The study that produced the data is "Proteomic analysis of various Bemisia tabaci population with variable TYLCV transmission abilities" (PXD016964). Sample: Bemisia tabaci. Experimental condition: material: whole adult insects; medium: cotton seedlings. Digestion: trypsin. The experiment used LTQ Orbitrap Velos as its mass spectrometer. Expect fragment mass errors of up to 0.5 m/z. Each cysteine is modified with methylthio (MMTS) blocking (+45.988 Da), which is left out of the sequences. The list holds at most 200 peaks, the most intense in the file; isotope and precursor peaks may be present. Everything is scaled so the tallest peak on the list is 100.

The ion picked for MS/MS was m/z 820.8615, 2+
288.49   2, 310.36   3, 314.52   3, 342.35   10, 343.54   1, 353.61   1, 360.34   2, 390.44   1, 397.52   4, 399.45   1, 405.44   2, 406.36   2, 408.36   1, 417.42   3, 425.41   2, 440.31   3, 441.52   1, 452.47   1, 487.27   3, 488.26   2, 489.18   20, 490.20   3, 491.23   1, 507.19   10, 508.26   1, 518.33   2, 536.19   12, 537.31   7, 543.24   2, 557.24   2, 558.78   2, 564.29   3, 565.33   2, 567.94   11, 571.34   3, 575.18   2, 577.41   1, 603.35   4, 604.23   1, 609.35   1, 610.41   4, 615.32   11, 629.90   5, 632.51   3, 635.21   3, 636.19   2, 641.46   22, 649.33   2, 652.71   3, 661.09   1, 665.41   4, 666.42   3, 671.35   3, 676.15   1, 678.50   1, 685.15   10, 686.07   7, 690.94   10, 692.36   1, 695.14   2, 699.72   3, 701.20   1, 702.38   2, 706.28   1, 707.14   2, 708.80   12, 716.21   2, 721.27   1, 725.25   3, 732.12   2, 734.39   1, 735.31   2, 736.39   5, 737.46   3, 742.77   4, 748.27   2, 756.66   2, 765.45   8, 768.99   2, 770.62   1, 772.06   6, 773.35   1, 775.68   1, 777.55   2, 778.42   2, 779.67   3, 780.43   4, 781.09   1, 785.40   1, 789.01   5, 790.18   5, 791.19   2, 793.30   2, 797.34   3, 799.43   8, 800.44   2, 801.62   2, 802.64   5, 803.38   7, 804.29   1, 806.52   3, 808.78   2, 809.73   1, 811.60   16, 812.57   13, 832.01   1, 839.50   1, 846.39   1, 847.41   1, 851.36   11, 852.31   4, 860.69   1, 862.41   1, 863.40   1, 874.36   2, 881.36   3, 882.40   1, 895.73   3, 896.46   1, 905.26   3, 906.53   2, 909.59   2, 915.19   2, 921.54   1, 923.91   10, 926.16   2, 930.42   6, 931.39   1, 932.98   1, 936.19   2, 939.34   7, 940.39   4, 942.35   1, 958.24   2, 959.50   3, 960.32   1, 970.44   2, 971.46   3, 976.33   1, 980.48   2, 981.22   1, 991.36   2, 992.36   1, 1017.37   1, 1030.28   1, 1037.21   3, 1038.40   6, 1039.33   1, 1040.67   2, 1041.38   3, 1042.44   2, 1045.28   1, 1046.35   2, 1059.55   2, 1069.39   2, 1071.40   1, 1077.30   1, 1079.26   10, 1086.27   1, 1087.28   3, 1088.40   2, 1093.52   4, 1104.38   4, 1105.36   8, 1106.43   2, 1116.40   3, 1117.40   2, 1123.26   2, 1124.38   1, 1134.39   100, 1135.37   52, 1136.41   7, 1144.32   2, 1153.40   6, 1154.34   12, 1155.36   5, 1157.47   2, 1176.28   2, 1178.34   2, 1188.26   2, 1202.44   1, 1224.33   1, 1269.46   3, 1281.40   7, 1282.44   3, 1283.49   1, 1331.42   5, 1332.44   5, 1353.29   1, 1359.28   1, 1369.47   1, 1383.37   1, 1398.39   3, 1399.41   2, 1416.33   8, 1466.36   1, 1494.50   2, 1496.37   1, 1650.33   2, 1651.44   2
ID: EMVM(ox)PGEDATFEIR (very likely)
Formula: C69H109N17O25S2
Calculated mass: 1639.7222 Da
Precursor error: -8.4 ppm
Explained intensity: 36%
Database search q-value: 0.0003
Species: Bemisia tabaci
Interpreted peaks:
489.18	b4-H2O+
490.20	b4-H2O+ 13C
507.19	b4+
508.26	b4+ 13C
564.29	y4+
565.33	y4+ 13C
567.94	y10++
641.46	y11++
665.41	y5+
690.94	y12++
736.39	y6+
811.60	parent-H2O++
851.36	y7+
852.31	y7+ 13C
905.26	b8+
1116.40	y10-H2O+
1117.40	y10-H2O+ 13C
1134.39	y10+
1135.37	y10+ 13C
1281.40	y11+
1282.44	y11+ 13C